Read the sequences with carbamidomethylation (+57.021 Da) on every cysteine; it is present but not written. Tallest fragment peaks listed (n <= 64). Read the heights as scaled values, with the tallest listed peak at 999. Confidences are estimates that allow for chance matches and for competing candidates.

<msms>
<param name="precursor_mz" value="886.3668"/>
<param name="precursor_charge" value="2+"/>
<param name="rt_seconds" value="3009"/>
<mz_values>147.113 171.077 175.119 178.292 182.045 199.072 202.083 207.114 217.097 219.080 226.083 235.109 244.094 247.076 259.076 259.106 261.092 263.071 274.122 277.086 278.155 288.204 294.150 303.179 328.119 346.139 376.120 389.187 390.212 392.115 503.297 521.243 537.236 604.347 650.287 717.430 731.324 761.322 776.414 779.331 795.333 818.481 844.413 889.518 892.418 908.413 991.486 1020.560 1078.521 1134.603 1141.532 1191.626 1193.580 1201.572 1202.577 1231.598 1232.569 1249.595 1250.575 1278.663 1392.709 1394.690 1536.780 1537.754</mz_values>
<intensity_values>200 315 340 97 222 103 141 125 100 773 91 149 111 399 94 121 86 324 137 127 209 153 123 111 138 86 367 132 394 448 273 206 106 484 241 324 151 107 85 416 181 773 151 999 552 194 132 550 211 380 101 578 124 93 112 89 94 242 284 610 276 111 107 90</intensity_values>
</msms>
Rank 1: DMEM(+15.99)GNSVIEENEMK (prob. 80%); else DM(+15.99)EMGNSVIEENEMK (prob. 20%)
Protein: Amino acid transporter (SLC1A3, A0A6J2E3W9); Position in protein: 506-520; Measured neutral mass: 1770.719 Da
Fragment matches (top candidate):
m/z 147.113: y1
m/z 219.080: a2
m/z 247.076: b2
m/z 259.106: internal GNS
m/z 278.155: y2
m/z 376.120: b3
m/z 389.187: y3-H2O
m/z 521.243: y4
m/z 650.287: y5
m/z 761.322: y6-H2O
m/z 779.331: y6
m/z 892.418: y7
m/z 991.486: y8
m/z 1078.521: y9
m/z 1232.569: y11-NH3
m/z 1249.595: y11

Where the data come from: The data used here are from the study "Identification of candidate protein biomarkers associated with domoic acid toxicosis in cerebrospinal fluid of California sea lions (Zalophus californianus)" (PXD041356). The biological material was derived from Zalophus californianus. Sample conditions: material: cerebrospinal fluid; setting: stranded animals in rehabilitation, collected post-mortem. Protease: trypsin. Analysis was carried out on Orbitrap Fusion Lumos.